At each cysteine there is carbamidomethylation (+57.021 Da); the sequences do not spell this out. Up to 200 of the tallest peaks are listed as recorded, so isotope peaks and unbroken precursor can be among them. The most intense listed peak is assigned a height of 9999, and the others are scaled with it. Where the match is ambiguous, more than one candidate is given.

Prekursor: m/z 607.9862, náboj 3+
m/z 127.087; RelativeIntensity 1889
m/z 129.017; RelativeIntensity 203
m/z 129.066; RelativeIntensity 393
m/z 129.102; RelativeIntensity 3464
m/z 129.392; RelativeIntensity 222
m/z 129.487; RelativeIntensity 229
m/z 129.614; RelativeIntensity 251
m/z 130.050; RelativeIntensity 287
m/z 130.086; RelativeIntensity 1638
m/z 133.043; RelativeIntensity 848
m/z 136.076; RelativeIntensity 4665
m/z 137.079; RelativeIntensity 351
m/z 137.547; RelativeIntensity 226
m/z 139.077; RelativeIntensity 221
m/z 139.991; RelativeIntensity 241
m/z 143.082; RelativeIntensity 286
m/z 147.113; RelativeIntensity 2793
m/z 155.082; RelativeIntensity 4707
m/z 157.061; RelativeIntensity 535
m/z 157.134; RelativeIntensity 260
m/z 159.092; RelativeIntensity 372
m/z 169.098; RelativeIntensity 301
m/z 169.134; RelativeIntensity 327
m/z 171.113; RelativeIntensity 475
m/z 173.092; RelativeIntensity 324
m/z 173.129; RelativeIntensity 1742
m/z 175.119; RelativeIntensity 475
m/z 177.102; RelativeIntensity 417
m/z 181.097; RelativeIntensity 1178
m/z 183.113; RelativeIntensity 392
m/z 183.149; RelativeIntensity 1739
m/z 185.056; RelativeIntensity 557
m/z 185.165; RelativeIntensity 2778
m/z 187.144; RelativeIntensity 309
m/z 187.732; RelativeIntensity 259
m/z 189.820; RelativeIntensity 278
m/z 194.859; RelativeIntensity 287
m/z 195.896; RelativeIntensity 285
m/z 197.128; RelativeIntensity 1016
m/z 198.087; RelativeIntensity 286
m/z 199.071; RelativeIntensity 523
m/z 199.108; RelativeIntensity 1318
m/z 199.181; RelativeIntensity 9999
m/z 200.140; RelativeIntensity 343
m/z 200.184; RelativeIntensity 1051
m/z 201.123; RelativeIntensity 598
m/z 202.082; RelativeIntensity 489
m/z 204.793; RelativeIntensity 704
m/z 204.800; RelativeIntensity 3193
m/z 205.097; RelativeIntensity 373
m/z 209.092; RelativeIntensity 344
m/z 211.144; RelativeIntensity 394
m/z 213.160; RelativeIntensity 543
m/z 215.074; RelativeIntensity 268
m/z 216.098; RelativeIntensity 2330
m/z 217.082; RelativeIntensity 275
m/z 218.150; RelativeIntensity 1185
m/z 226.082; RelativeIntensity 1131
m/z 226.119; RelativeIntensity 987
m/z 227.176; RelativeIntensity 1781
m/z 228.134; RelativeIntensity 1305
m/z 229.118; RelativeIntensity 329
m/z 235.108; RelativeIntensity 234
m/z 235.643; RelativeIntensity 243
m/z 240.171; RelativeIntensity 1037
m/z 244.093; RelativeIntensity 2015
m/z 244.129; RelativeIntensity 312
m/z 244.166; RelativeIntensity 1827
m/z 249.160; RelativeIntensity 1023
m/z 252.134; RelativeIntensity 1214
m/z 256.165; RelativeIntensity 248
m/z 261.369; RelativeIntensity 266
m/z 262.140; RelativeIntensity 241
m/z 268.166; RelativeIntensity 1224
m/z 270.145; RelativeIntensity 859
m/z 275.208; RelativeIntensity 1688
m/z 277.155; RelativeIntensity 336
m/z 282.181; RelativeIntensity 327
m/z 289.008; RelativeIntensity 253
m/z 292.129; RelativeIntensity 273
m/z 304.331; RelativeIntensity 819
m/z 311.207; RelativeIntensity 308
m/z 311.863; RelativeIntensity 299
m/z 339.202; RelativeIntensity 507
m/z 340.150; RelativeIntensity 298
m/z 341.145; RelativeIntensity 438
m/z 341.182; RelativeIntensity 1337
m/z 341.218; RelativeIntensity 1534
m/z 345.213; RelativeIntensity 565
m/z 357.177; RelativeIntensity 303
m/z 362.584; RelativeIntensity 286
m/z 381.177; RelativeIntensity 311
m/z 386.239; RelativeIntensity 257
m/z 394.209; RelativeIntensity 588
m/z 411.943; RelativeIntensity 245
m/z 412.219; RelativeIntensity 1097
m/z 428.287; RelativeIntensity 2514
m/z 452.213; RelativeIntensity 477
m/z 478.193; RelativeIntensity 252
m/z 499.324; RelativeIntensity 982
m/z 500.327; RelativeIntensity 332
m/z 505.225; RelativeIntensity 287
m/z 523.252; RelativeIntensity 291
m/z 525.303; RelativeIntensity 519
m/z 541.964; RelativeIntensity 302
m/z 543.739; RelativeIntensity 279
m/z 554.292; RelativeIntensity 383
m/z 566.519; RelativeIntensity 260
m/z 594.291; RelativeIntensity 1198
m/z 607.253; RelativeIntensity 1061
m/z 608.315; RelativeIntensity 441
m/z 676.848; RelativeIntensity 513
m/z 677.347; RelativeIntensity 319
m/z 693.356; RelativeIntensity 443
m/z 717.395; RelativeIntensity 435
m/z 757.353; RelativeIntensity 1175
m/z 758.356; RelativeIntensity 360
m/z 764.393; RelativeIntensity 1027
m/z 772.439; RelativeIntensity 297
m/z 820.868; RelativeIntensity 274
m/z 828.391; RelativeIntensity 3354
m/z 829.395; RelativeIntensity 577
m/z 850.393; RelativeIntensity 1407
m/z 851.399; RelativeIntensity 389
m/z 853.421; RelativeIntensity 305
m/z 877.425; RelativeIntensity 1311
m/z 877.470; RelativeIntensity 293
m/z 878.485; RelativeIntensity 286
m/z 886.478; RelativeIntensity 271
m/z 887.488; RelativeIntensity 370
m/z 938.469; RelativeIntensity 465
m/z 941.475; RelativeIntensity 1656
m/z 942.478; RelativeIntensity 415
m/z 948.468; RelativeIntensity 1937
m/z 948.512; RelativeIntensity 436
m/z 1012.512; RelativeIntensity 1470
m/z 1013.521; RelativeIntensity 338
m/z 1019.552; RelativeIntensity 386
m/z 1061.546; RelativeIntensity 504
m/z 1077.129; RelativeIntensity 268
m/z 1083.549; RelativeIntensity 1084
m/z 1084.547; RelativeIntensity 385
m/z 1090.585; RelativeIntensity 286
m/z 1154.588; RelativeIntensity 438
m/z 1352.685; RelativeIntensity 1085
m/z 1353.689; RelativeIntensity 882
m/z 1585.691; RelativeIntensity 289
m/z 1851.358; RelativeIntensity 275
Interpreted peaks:
y1-18: 129.10
y1-17: 130.09
immonium Y: 136.08
immonium Y 13C: 137.08
y1: 147.11
a2: 199.18
a2 13C: 200.18
internal TAA-18: 226.12
b2: 227.18
internal TAA: 244.13
internal PTA-18: 252.13
internal AAI: 256.17
internal PTA: 270.15
y2: 275.21
internal AYG: 292.13
internal NEP: 341.15
internal PTAA: 341.18
b3: 341.22
internal INE: 357.18
internal PTAAA: 412.22
internal PTAAAI: 525.30
y5: 594.29
y13^2: 676.85
y13^2 13C: 677.35
y6-64: 693.36
y6: 757.35
y6 13C: 758.36
y7-64: 764.39
y7: 828.39
y7 13C: 829.40
y8: 941.48
y8 13C: 942.48
y9-64: 948.51
y9: 1012.51
y9 13C: 1013.52
y10-64: 1019.55
y10: 1083.55
y10 13C: 1084.55
y11-64: 1090.59
y11: 1154.59
y13: 1352.69
y13 13C: 1353.69
Suggested sequence: IINEPTAAAIAYGM(+15.99)DKK (confidence 99%)
PTMs: oxidation on M14; Elemental formula: C80H132N20O26S; Monoisotopic mass: 1820.9342 Da; Observed mass: 1820.937 Da; Residues the ladder does not order: P5-T6, G13-D15
Likely co-fragmented peptide: GPIACGIMATPK, charge 2, m/z 608.32; its peaks: b2 155.08, y2 244.17, b3 268.17, b4 339.20, y3 345.21, y7 717.40, y8 877.43, y9 948.47, y10 1061.55

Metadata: Cleaved with trypsin. Instrument for these spectra: Q Exactive.